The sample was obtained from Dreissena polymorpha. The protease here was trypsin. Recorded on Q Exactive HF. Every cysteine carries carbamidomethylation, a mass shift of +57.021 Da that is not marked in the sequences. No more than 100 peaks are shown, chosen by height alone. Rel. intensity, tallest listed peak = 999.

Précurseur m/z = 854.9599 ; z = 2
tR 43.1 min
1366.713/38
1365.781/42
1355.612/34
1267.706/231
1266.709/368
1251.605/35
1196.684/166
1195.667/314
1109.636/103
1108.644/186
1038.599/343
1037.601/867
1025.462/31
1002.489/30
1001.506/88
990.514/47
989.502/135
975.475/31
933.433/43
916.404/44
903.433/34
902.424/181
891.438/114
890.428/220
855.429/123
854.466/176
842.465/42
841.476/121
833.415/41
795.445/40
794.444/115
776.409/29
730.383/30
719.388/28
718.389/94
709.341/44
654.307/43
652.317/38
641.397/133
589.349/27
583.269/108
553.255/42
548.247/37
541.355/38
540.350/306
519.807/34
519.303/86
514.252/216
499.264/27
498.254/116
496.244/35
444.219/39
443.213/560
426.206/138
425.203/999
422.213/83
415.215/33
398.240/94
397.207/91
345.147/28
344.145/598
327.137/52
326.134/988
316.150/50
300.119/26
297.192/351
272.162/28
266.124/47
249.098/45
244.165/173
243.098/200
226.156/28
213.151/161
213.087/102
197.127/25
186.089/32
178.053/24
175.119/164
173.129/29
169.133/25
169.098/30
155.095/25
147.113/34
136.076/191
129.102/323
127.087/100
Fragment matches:
- y1 +K, 147.113
- y2 +P, 244.165
- y5 +PAK, 540.350
- y6 +T, 641.397
- y8 +AE, 841.476
- y10 +PV, 1037.601
- y10++, 519.303
- y11 +A, 1108.644
- y12 +S, 1195.667
- y13 +A, 1266.709
- y14 +V, 1365.781
- b2 +(ac)-AE, 243.098
- b3 +T, 344.145
- b4 +V, 443.213
- b5 +A, 514.252
- y1-H2O, 129.102
- y2-H2O, 226.156
- b3-H2O, 326.134
- b4-H2O, 425.203
- b5-H2O, 496.244
- b6-H2O, 583.269
- b7-H2O, 654.307
- a3, 316.150
- internal AP, 169.098
- internal PV-CO, 169.133
- internal PV, 197.127
- internal TVA, 272.162
- internal PAK, 297.192
- internal PVAE, 397.207
- internal TPAK, 398.240
- internal PVAET, 498.254
- b3-H2O iso1, 327.137
- b3 iso1, 345.147
- b4-H2O iso1, 426.206
- b4 iso1, 444.219
- y10++ iso1, 519.807
- y5 iso1, 541.355
- y10 iso1, 1038.599
- y13 iso1, 1267.706
Candidate: (ac)-AETVASAPVAETPAKPK (99%)
Mods: acetylation on the N-terminus
Precursor mass error: +0.5 ppm
Matched intensity: 71%
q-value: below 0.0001
Neutral mass: 1707.905 Da